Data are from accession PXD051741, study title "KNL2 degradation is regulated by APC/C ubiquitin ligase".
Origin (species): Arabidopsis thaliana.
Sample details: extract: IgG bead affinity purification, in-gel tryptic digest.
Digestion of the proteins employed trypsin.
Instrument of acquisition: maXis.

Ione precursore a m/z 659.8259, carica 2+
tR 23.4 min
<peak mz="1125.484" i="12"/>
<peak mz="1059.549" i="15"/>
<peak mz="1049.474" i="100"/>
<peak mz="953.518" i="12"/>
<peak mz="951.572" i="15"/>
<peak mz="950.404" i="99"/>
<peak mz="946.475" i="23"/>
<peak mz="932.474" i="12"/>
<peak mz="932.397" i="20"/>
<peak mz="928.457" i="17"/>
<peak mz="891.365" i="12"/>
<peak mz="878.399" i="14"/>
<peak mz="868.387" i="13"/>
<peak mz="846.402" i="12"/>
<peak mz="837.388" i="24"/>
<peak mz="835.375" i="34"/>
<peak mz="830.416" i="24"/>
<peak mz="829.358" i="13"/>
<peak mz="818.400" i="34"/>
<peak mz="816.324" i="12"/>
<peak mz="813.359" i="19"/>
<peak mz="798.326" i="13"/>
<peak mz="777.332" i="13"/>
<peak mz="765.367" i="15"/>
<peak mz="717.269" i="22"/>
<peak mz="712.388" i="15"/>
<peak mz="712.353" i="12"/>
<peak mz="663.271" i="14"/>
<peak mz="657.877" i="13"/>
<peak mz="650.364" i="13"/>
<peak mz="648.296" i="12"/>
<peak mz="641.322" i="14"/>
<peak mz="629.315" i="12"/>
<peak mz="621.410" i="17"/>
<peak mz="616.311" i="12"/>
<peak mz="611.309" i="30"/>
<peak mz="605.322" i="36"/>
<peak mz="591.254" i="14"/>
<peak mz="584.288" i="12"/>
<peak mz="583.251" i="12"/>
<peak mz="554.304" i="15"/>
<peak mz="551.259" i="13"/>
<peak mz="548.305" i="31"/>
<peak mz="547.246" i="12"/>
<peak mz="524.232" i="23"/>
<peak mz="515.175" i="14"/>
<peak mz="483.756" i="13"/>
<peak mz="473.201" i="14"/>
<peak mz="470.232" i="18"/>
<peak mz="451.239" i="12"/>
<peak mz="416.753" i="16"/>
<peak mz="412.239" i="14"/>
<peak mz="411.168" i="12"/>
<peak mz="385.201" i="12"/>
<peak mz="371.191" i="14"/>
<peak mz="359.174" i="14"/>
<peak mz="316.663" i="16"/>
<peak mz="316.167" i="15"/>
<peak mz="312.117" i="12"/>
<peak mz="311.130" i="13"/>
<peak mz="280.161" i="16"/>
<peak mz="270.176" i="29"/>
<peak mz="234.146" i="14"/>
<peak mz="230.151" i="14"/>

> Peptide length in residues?
Residue count: 13.

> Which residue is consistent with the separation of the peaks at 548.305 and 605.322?
They sit 57.017 apart, and that matches glycine (G) (residue mass 57.021).

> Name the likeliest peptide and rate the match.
{"VGIVDDDGGKESK": "99%"}

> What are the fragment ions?
y2	234.146
b3	270.176
b10-NH3 2+	470.232
y5	548.305
y6	605.322
y8	835.375
y9-H2O	932.397
y9	950.404
y10	1049.474

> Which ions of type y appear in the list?
y2, y5, y6, y8, y9 and y10.

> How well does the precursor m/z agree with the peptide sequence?
The m/z should be 659.8279 in theory, so the error is -3.0 ppm.

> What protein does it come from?
SART-1 family protein DOT2 (DOT2, Q9LFE0), residues 659 to 671 (other genes whose proteins hold it: 1).

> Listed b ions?
b3.